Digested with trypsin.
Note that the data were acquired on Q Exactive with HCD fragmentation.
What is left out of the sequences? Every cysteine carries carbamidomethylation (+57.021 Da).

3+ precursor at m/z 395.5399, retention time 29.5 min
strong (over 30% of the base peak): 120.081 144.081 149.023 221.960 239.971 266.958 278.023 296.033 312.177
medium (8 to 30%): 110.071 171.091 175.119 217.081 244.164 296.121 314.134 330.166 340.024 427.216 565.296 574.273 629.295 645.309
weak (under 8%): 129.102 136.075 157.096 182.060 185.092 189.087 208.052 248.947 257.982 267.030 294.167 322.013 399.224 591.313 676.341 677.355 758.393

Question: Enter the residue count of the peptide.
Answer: It contains 10 residues.

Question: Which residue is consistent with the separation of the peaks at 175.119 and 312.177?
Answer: Subtraction gives 137.058, which matches the residue mass of histidine (H) (137.059).

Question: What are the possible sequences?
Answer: PSELIAFDHR (0.99)

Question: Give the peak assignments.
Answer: 110.071 is H immonium; 120.081 is F immonium; 157.096 is a2; 175.119 is y1; 185.092 is b2; 294.167 is y2-H2O; 296.121 is b3-H2O; 312.177 is y2; 314.134 is b3; 330.166 is SEL internal; 399.224 is a4; 427.216 is b4; 574.273 is y4; 645.309 is y5; 758.393 is y6

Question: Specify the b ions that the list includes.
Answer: b2, b3 and b4.

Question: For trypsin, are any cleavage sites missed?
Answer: Missed cleavages: none.